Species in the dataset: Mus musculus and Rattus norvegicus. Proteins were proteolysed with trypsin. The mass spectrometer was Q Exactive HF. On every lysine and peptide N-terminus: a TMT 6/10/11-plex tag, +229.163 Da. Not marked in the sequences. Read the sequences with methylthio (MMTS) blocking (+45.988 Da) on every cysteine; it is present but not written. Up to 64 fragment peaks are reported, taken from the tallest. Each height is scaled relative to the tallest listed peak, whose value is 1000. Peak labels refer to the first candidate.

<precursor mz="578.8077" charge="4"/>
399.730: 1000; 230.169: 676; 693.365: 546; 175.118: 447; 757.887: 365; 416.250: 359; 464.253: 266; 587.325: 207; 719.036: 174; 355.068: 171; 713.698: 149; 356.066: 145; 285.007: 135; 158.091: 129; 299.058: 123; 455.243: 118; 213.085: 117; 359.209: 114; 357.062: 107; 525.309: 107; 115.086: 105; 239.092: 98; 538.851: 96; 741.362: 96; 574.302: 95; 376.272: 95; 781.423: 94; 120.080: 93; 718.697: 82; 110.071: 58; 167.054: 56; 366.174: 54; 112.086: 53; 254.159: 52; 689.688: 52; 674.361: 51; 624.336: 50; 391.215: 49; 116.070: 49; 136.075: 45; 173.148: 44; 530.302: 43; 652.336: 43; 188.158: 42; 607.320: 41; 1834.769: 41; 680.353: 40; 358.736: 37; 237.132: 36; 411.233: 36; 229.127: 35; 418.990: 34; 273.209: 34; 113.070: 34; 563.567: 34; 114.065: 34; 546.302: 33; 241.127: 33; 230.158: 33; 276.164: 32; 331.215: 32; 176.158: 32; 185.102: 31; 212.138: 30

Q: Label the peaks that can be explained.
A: {"y1 +R": 175.118, "y7++": 399.730, "y8++ +E": 464.253, "y13++": 741.362, "b1 +E": 359.209, "b2++ +K": 358.736, "b3++ +D": 416.250, "b5++ +VE": 530.302, "b6++ +N": 587.325, "b8++ +PD": 693.365, "b9++ +E": 757.887, "b14+++": 689.688, "y1-NH3": 158.091, "y2-NH3": 229.127, "y7-NH3": 781.423, "y7-NH3++": 391.215, "y8-H2O++": 455.243, "a1": 331.215, "precursor-H2O++++": 574.302, "internal PD": 213.085, "internal PR": 254.159, "immonium R-NH3": 112.086, "intact tag": 230.169}

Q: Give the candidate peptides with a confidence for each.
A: EKDVENPDEPREGIAR
Match confidence: 99%